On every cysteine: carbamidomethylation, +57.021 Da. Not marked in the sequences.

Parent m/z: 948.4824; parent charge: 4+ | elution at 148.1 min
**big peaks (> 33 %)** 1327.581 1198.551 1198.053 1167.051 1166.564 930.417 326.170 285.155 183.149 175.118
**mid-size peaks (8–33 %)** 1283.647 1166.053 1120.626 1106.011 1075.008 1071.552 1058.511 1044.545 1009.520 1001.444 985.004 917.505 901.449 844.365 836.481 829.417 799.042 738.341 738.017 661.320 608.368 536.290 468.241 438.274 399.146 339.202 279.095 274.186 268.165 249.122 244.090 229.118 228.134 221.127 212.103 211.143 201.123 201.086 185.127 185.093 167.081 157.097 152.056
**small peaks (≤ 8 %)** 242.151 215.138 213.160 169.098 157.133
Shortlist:
  GVQPLLNAVIDYLPSPLDVVDYM[Oxidation]GFKPGDEEEVR [90%]
Modified residues: oxidation on M23 | Elemental formula: C171H264N40O55S | Calculated monoisotopic mass: 3789.8811 Da | Precursor mass error: +5.1 ppm | Intensity explained: 49% | Backbone bonds with an ion: 12 of 33 | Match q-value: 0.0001 | Neutral mass: 3789.900 Da | Order not shown by the fragments: G1-V2, P4-L6, N7-D11, Y12-L13, P14-S15, P16-V20, D21-F25, P27-D29
Fragment ions: [(1198.551, "y21^2+i"), (1198.053, "y21^2"), (930.417, "y8"), (285.155, "b3"), (175.118, "y1"), (1166.564, "y21-CH4SO^2+i"), (326.170, "internal PLD"), (1106.011, "y19^2"), (1058.511, "y9"), (157.097, "b2"), (1120.626, "b11"), (1166.053, "y21-CH4SO^2"), (274.186, "y2"), (661.320, "y5"), (799.042, "y21^3"), (339.202, "internal QPL"), (844.365, "y14^2"), (608.368, "b6")]

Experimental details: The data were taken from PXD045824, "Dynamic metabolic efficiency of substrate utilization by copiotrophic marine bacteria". The study covers Alteromonas macleodii and Ruegeria pomeroyi DSS-3. Recorded for this sample: strain: DSS-3; material: cells; medium: glucose + acetate. The sample was digested using trypsin. Mass spectrometer used: Orbitrap Fusion.